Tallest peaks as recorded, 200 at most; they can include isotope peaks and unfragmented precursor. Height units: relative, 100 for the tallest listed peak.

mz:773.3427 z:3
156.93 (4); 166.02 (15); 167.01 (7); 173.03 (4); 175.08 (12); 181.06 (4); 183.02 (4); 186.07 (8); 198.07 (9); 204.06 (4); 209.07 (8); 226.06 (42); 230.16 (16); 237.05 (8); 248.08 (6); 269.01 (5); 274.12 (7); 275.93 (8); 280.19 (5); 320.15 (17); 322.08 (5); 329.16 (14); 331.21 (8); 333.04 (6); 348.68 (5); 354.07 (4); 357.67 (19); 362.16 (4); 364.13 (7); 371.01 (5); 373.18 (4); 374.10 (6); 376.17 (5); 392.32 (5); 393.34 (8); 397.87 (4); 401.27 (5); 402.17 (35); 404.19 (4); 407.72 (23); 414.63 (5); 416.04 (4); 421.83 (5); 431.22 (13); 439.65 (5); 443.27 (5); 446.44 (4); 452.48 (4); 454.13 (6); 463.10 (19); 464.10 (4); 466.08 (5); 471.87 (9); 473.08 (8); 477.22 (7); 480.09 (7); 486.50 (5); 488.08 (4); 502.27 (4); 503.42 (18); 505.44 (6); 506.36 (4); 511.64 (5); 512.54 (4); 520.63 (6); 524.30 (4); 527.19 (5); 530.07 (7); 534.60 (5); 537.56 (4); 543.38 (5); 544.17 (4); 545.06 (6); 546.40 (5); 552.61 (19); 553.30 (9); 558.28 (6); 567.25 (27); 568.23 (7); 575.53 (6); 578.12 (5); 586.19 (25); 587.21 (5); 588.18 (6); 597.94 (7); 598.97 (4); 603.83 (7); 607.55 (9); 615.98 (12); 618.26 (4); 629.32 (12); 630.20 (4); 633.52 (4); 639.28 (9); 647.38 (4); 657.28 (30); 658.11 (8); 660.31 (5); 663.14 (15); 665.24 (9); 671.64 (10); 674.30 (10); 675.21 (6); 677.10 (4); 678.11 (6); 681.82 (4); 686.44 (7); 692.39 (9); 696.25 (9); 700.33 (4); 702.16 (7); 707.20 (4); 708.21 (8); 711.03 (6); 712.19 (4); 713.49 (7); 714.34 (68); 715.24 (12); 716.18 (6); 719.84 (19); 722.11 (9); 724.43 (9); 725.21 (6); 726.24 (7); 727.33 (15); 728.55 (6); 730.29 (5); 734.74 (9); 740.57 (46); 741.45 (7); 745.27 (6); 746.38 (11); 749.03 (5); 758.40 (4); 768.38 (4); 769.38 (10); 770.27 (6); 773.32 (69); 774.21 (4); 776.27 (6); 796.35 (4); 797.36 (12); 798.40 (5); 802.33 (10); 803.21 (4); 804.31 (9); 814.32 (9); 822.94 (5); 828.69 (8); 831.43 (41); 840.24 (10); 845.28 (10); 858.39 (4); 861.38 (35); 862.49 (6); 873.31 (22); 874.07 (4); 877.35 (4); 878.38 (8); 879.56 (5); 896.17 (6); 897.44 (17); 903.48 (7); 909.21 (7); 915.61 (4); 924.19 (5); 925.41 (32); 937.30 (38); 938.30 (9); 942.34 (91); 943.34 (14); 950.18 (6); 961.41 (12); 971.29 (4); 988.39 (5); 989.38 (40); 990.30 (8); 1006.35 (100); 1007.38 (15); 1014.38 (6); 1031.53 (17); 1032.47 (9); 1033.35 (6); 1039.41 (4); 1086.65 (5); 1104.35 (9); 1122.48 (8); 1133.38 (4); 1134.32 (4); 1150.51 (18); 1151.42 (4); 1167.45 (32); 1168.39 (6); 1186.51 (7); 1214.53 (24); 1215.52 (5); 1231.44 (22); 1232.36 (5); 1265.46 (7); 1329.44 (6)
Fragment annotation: 175.08 (y1 +R), 322.08 (y2 +M(+15.99)), 480.09 (y4 +SA), 567.25 (y5 +S), 727.33 (y6 +C(+57.02)), 840.24 (y7 +L), 1104.35 (y9 +PS(+79.97)), 552.61 (y9++), 1329.44 (y11 +PQ), 665.24 (y11++), 831.43 (y14++ +GM(+15.99)Q), 331.21 (b1 +(+229.16)-T), 402.17 (b2 +A), 586.19 (b4 +PS), 657.28 (b5 +A), 714.34 (b6 +G), 861.38 (b7 +M(+15.99)), 989.38 (b8 +Q), 1214.53 (b10 +PQ), 463.10 (y4-NH3), 1006.35 (y9-H3PO4), 639.28 (b5-H2O), 629.32 (a5), 961.41 (a8), 740.57 (prec-H3PO4+++), 464.10 (y4-NH3 M+1), 587.21 (b4 M+1), 658.11 (b5 M+1), 715.24 (b6 M+1), 862.49 (b7 M+1), 1215.52 (b10 M+1)
Sequences that fit:
1) (+229.16)-TAPSAGM(+15.99)QPQPS(+79.97)LC(+57.02)SSAM(+15.99)R (prob. 98%)
PTMs: a TMT 6/10/11-plex tag on the N-terminus, oxidation on M7, phosphorylation on S12, carbamidomethylation on C14 and oxidation on M18 | Elemental formula: C87[13C]4H154N26[15N]O35PS3 | Calculated mass: 2317.0105 Da | Precursor mass error: -1.8 ppm | Share of listed intensity explained: 31% | Bonds covered: 14 of 18 | From protein: Calcium/calmodulin-dependent protein kinase type II subunit gamma (CAMK2G, Q13555) | Location: 408-426 | Precursor neutral mass: 2317.006 Da

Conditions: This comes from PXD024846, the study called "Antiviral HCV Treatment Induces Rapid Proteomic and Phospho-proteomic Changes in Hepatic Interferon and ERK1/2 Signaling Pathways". Sample: Homo sapiens. The sample: material: liver biopsy; clinical group: chronic hepatitis C virus infection; treatment: before and after direct-acting antiviral therapy mixed in TMT plex. Note that the instrument was Orbitrap Fusion. Low-resolution MS/MS; allow 0.5 m/z on fragment masses.